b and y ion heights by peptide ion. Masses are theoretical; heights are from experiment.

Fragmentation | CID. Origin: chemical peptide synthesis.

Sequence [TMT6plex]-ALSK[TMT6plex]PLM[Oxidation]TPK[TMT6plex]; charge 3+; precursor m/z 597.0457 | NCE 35
429.794 100 b(4)++
473.328 50 y(2)
534.863 50 b(6)++
744.965 25 y(9)++

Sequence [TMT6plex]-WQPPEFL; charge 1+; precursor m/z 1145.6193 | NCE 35
416.250 16 b(1)
505.266 7 y(4)
544.308 98 b(2)
602.318 100 y(5)
641.361 5 b(3)
730.377 6 y(6)
867.456 37 b(5)
1014.525 53 b(6)

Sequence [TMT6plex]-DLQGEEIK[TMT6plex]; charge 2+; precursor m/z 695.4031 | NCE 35
345.197 86 b(1)
376.276 67 y(1)
458.281 41 b(2)
489.360 68 y(2)
586.340 70 b(3)
618.402 59 y(3)
643.361 19 b(4)
747.445 15 y(4)
772.404 55 b(5)
804.466 100 y(5)
901.446 94 b(6)
932.525 33 y(6)
1014.531 56 b(7)
1045.609 68 y(7)

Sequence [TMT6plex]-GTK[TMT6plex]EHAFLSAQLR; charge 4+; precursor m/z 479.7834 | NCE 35
175.119 2 y(1)
288.203 3 y(2)
337.871 46 b(5)+++
344.211 4 y(6)++
361.550 92 b(6)+++
410.573 100 b(7)+++
416.262 5 y(3)
417.745 6 y(7)++
437.774 10 b(4)++
448.268 53 b(8)+++
453.264 13 y(8)++
487.299 10 y(4)
500.957 2 b(10)+++
506.303 46 b(5)++
541.822 36 b(6)++
543.644 4 b(11)+++
574.331 44 y(5)
581.338 6 b(12)+++
615.356 13 b(7)++
671.898 3 b(8)++
687.415 24 y(6)
834.483 9 y(7)
905.520 2 y(8)

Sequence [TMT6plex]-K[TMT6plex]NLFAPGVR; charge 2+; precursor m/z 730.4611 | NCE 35
331.209 2 y(3)
428.262 36 y(4)
481.315 20 b(4)++
499.299 24 y(5)
516.834 36 b(5)++
565.360 5 b(6)++
587.428 30 b(1)
593.871 38 b(7)++
643.405 61 b(8)++
646.367 19 y(6)
701.471 27 b(2)
759.451 14 y(7)
814.555 9 b(3)
873.494 30 y(8)
961.624 36 b(4)
1032.661 100 b(5)
1186.735 4 b(7)
1285.803 62 b(8)

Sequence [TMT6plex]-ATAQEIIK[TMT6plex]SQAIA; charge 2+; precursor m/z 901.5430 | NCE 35
301.207 4 b(1)
402.255 5 b(2)
473.292 5 b(3)
601.351 7 b(4)
657.413 23 b(8)++
700.929 17 b(9)++
730.393 18 b(5)
751.443 9 y(12)++
764.959 58 b(10)++
800.477 100 b(11)++
843.477 26 b(6)
846.525 16 y(6)
857.019 97 b(12)++
956.561 12 b(7)
959.609 9 y(7)
1072.693 8 y(8)
1201.735 5 y(9)
1313.819 4 b(8)
1329.794 3 y(10)
1400.831 5 y(11)
1501.879 5 y(12)

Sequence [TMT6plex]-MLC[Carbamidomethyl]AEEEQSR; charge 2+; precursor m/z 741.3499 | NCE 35
262.151 3 y(2)
361.211 58 b(1)
390.210 38 y(3)
424.691 2 y(7)++
474.295 45 b(2)
519.252 69 y(4)
634.325 43 b(3)
648.295 78 y(5)
705.363 33 b(4)
777.337 13 y(6)
834.405 100 b(5)
848.374 36 y(7)
963.448 90 b(6)
1008.405 72 y(8)
1092.490 78 b(7)
1121.489 95 y(9)
1220.549 25 b(8)
1307.581 25 b(9)

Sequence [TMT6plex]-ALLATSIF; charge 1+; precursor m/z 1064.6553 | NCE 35
301.207 12 b(1)
414.291 60 b(2)
527.375 100 b(3)
538.287 2 y(5)
598.413 100 b(4)
699.460 81 b(5)
786.492 95 b(6)
899.576 49 b(7)

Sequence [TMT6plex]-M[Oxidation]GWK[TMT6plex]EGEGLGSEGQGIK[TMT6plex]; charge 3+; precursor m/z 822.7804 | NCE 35
376.276 67 y(1)
546.381 67 y(3)
553.807 33 b(5)++
646.839 67 b(7)++
675.350 33 b(8)++
731.461 100 y(5)
760.403 33 b(10)++
868.440 67 b(12)++
1004.557 67 y(8)
1045.568 33 y(16)++
1046.033 100 b(16)++
1174.663 67 y(10)

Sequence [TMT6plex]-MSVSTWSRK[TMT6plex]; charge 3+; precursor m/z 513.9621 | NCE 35
310.208 4 y(3)++
361.211 25 b(1)
376.276 88 y(1)
403.248 12 y(4)++
448.243 25 b(2)
453.772 12 y(5)++
497.288 54 y(6)++
547.311 50 b(3)
582.805 58 b(8)++
590.338 100 y(8)++
619.409 4 y(3)
634.343 46 b(4)
735.391 71 b(5)
921.470 8 b(6)
993.568 4 y(6)
1008.502 8 b(7)

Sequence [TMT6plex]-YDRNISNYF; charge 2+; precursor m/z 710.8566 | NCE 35
329.150 11 y(2)
389.706 22 b(4)++
393.234 11 b(1)
443.193 2 y(3)
446.248 12 b(5)++
489.764 17 b(6)++
508.260 80 b(2)
530.225 3 y(4)
546.785 100 b(7)++
628.317 94 b(8)++
664.362 11 b(3)
778.405 6 b(4)
891.489 11 b(5)
913.453 78 y(7)
978.521 8 b(6)
1028.480 14 y(8)
1092.564 28 b(7)
1255.627 3 b(8)

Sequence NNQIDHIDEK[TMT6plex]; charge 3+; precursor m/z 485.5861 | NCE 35
229.093 21 b(2)
253.163 9 y(2)++
310.676 9 y(3)++
357.152 24 b(3)
361.664 9 b(6)++
367.218 12 y(4)++
376.276 29 y(1)
418.206 9 b(7)++
435.748 29 y(5)++
470.236 56 b(4)
475.720 47 b(8)++
493.261 41 y(6)++
505.318 29 y(2)
540.241 12 b(9)++
549.803 100 y(7)++
585.263 6 b(5)
613.833 68 y(8)++
620.345 35 y(3)
670.854 15 y(9)++
722.322 6 b(6)
733.429 6 y(4)